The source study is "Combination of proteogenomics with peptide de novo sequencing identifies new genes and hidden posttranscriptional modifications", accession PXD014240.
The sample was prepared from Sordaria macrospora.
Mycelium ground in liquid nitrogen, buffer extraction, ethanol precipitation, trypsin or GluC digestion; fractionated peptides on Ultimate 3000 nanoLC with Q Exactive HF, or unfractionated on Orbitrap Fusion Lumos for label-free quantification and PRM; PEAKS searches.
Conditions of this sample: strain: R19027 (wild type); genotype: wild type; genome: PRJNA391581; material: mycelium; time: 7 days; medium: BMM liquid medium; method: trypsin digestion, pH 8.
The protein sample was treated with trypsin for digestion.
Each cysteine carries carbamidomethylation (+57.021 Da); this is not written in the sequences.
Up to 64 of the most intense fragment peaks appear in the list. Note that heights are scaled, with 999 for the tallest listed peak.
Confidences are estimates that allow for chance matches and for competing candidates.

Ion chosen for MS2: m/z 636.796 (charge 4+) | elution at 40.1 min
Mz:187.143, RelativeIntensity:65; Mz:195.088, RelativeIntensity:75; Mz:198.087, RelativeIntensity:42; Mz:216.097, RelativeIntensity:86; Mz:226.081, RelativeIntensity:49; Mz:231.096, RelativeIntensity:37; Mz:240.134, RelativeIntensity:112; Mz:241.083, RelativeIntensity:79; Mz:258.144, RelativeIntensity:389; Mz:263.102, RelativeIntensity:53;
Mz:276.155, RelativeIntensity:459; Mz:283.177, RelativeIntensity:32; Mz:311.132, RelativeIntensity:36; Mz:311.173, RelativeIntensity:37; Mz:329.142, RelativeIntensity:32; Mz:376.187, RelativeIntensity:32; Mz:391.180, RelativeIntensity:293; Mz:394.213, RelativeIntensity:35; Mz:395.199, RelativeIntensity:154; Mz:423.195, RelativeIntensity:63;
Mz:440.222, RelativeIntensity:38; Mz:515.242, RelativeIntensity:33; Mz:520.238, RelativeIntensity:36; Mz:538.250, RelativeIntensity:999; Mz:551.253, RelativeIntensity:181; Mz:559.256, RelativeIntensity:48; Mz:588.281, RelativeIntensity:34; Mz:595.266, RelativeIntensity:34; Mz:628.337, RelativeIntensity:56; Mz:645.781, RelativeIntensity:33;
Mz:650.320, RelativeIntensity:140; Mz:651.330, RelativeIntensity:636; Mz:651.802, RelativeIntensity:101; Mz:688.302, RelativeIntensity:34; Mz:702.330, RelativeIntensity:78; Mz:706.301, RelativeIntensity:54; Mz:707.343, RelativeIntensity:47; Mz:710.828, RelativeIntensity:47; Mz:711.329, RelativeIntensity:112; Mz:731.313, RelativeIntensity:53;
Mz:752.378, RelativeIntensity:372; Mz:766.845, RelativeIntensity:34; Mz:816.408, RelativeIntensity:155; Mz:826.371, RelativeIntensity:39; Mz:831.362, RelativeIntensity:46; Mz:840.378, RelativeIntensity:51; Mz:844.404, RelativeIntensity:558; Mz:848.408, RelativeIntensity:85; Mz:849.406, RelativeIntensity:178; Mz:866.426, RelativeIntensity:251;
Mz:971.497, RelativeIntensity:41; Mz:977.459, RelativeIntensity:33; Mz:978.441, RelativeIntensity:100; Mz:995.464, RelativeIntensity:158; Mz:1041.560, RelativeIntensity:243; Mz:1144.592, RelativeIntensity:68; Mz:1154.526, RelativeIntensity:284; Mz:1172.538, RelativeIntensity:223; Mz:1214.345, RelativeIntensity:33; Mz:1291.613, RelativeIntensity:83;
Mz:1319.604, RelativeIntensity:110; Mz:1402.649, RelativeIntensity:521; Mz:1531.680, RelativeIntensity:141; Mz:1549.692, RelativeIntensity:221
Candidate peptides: {"IDGHQVGHPSGSFTEENTIFDEK": "99%"}
Mods: none; Chemical formula: C110H162N30O40; Theoretical neutral mass: 2543.1565 Da; Bond coverage: 15 of 22; Measured neutral mass: 2543.155 Da; Order not shown by the fragments: I1-H4, P9-S12, E22-K23
Fragment matches:
Mz:187.143, RelativeIntensity:65, assignment:n/a; Mz:195.088, RelativeIntensity:75, assignment:int. GH; Mz:198.087, RelativeIntensity:42, assignment:int. NT-H2O; Mz:216.097, RelativeIntensity:86, assignment:int. NT; Mz:226.081, RelativeIntensity:49, assignment:n/a; Mz:231.096, RelativeIntensity:37, assignment:int. TE; Mz:240.134, RelativeIntensity:112, assignment:n/a; Mz:241.083, RelativeIntensity:79, assignment:n/a; Mz:258.144, RelativeIntensity:389, assignment:a3+; Mz:263.102, RelativeIntensity:53, assignment:int. FD;
Mz:276.155, RelativeIntensity:459, assignment:y2+; Mz:283.177, RelativeIntensity:32, assignment:n/a; Mz:311.132, RelativeIntensity:36, assignment:n/a; Mz:311.173, RelativeIntensity:37, assignment:n/a; Mz:329.142, RelativeIntensity:32, assignment:int. PSGS; Mz:376.187, RelativeIntensity:32, assignment:int. IFD; Mz:391.180, RelativeIntensity:293, assignment:y3+; Mz:394.213, RelativeIntensity:35, assignment:n/a; Mz:395.199, RelativeIntensity:154, assignment:a4+; Mz:423.195, RelativeIntensity:63, assignment:b4+;
Mz:440.222, RelativeIntensity:38, assignment:n/a; Mz:515.242, RelativeIntensity:33, assignment:n/a; Mz:520.238, RelativeIntensity:36, assignment:y4-H2O+; Mz:538.250, RelativeIntensity:999, assignment:y4+; Mz:551.253, RelativeIntensity:181, assignment:b5+; Mz:559.256, RelativeIntensity:48, assignment:n/a; Mz:588.281, RelativeIntensity:34, assignment:n/a; Mz:595.266, RelativeIntensity:34, assignment:n/a; Mz:628.337, RelativeIntensity:56, assignment:n/a; Mz:645.781, RelativeIntensity:33, assignment:n/a;
Mz:650.320, RelativeIntensity:140, assignment:b6+; Mz:651.330, RelativeIntensity:636, assignment:y5+; Mz:651.802, RelativeIntensity:101, assignment:n/a; Mz:688.302, RelativeIntensity:34, assignment:n/a; Mz:702.330, RelativeIntensity:78, assignment:n/a; Mz:706.301, RelativeIntensity:54, assignment:n/a; Mz:707.343, RelativeIntensity:47, assignment:b7+; Mz:710.828, RelativeIntensity:47, assignment:b14++; Mz:711.329, RelativeIntensity:112, assignment:n/a; Mz:731.313, RelativeIntensity:53, assignment:n/a;
Mz:752.378, RelativeIntensity:372, assignment:y6+; Mz:766.845, RelativeIntensity:34, assignment:b15-NH3++; Mz:816.408, RelativeIntensity:155, assignment:a8+; Mz:826.371, RelativeIntensity:39, assignment:n/a; Mz:831.362, RelativeIntensity:46, assignment:b16-NH3++; Mz:840.378, RelativeIntensity:51, assignment:n/a; Mz:844.404, RelativeIntensity:558, assignment:b8+; Mz:848.408, RelativeIntensity:85, assignment:y7-H2O+; Mz:849.406, RelativeIntensity:178, assignment:n/a; Mz:866.426, RelativeIntensity:251, assignment:y7+;
Mz:971.497, RelativeIntensity:41, assignment:n/a; Mz:977.459, RelativeIntensity:33, assignment:y8-H2O+; Mz:978.441, RelativeIntensity:100, assignment:y8-NH3+; Mz:995.464, RelativeIntensity:158, assignment:y8+; Mz:1041.560, RelativeIntensity:243, assignment:n/a; Mz:1144.592, RelativeIntensity:68, assignment:n/a; Mz:1154.526, RelativeIntensity:284, assignment:b12-H2O+; Mz:1172.538, RelativeIntensity:223, assignment:b12+; Mz:1214.345, RelativeIntensity:33, assignment:n/a; Mz:1291.613, RelativeIntensity:83, assignment:a13+;
Mz:1319.604, RelativeIntensity:110, assignment:b13+; Mz:1402.649, RelativeIntensity:521, assignment:b14-H2O+; Mz:1531.680, RelativeIntensity:141, assignment:b15-H2O+; Mz:1549.692, RelativeIntensity:221, assignment:b15+